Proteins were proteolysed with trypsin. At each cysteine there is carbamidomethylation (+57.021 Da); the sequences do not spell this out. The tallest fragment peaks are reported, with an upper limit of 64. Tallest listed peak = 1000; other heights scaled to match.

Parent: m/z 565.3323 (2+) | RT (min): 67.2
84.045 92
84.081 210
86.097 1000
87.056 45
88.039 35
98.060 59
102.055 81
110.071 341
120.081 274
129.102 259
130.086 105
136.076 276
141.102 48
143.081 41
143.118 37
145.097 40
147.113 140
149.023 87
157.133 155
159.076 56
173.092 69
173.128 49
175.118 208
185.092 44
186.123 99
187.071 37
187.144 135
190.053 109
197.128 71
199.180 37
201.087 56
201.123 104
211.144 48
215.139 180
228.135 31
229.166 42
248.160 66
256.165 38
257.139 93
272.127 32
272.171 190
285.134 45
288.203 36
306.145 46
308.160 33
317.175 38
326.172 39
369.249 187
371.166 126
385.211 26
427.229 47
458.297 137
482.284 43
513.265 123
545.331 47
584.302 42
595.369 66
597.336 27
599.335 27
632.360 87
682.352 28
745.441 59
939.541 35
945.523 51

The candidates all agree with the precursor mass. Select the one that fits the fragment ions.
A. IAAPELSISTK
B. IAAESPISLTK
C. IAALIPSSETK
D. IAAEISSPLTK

IAAEISSPLTK, option D.

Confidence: 0.90
Fragment assignments:
mz,ion
84.05,E-H2O immonium
84.08,K-NH3 immonium
86.10,L/I immonium
102.06,E immonium
129.10,y1-H2O
130.09,y1-NH3
147.11,y1
157.13,a2
248.16,y2
256.17,b3
385.21,b4
458.30,y4
545.33,y5
632.36,y6
745.44,y7
945.52,y9